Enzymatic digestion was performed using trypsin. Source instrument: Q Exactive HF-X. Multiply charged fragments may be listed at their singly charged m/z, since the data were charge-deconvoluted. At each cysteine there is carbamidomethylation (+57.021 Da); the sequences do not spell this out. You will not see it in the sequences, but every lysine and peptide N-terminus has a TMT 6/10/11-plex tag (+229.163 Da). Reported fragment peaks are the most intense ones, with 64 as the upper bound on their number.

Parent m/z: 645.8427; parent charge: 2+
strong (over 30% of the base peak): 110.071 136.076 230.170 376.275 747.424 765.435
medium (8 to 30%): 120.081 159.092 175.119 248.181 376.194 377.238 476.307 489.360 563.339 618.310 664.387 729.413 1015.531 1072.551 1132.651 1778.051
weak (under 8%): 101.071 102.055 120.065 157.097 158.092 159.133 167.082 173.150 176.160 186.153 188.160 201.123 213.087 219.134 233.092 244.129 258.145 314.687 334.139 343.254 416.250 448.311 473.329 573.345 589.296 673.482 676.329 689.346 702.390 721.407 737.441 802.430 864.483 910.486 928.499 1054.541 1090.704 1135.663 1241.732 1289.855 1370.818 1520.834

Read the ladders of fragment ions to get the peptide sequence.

The neutral mass calculated from the precursor m/z 645.8427 and charge 2+ is 1289.671 Da.

Beginning at a proton (1.007), read the b ions from the N-terminus:
b1 377.238: +376.231 = F with the terminal +229.16
b2 476.307: +99.069 = V
b3 563.339: +87.032 = S
b4 664.387: +101.048 = T
b5 765.435: +101.048 = T
b6 928.499: +163.064 = Y
b7 1015.531: +87.032 = S
b8 1072.551: +57.020 = G
Whole peptide (MH+, less water) minus the last b ion: 200.12 = tentatively L/I + S, or T + V, order unknown

Combined: FVSTTYSG<gap 200.12>. These steps give only the mass of each gap.

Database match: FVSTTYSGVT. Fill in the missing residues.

200.12 Da is VT, whose residues add up to 200.116.
Peptide mass: 1289.671 Da (calculated).

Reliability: confident
Fragment assignments:
m/z 120.065: y1
m/z 219.134: y2
m/z 377.238: b1
m/z 476.307: b2
m/z 563.339: b3
m/z 664.387: b4
m/z 765.435: b5
m/z 928.499: b6
m/z 1015.531: b7
m/z 1072.551: b8
m/z 102.055: y1-H2O
m/z 201.123: y2-H2O
m/z 258.145: y3-H2O
m/z 747.424: b5-H2O
m/z 910.486: b6-H2O
m/z 1054.541: b8-H2O
m/z 448.311: a2
m/z 737.441: a5
m/z 244.129: int(SGV)
m/z 120.081: F immonium
m/z 136.076: Y immonium
m/z 230.170: intact tag